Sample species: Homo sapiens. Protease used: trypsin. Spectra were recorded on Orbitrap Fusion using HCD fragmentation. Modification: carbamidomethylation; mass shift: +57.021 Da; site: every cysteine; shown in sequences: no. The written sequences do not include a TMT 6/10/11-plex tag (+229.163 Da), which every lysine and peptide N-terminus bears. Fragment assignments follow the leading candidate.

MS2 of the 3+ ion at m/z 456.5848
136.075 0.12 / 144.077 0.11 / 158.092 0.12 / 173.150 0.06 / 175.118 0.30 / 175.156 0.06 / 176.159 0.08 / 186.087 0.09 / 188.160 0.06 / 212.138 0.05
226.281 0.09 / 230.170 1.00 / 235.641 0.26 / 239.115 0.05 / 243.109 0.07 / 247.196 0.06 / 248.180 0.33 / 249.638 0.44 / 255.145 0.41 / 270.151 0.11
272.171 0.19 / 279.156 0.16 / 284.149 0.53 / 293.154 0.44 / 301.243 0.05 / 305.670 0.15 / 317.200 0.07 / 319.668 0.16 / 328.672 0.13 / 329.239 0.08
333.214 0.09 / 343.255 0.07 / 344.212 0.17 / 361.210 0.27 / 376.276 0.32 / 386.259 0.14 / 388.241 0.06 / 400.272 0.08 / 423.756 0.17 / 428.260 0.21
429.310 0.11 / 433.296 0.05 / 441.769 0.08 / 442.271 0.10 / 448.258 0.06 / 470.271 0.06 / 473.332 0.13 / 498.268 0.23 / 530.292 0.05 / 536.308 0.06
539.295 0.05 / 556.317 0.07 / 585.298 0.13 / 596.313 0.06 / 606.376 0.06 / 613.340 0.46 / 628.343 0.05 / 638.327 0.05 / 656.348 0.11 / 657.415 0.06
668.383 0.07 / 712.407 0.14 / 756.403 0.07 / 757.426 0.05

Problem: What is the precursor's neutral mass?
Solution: First m/z − 1.00728, then × 3: 1366.733 Da.

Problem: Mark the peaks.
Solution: 175.118 -> y1 +R; 272.171 -> y2 +P; 428.260 -> y4 +GV; 556.317 -> y5 +Q; 613.340 -> y6 +G; 712.407 -> y7 +V; 361.210 -> b1 +M; 498.268 -> b2 +H; 249.638 -> b2++; 585.298 -> b3 +S; 293.154 -> b3++; 328.672 -> b4++ +A; 158.092 -> y1-NH3; 255.145 -> y2-NH3; 539.295 -> y5-NH3; 270.151 -> y5-NH3++; 596.313 -> y6-NH3; 284.149 -> b3-H2O++; 638.327 -> b4-H2O; 319.668 -> b4-H2O++; 333.214 -> a1; 470.271 -> a2; 186.087 -> internal GQ; 243.109 -> internal GQG; 230.170 -> intact tag

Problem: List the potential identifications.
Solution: MHSAVGQGVPR, probability 99%

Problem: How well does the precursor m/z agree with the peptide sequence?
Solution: -1.2 ppm, based on a calculated m/z of 456.5854.

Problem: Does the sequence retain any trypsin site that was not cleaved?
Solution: No, none.

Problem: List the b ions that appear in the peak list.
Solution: b1, b2, b3 and b4.

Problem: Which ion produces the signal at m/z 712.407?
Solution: The ion y7 gives the peak at m/z 712.407; it corresponds to the last 7 residues (VGQGVPR), charge 1+.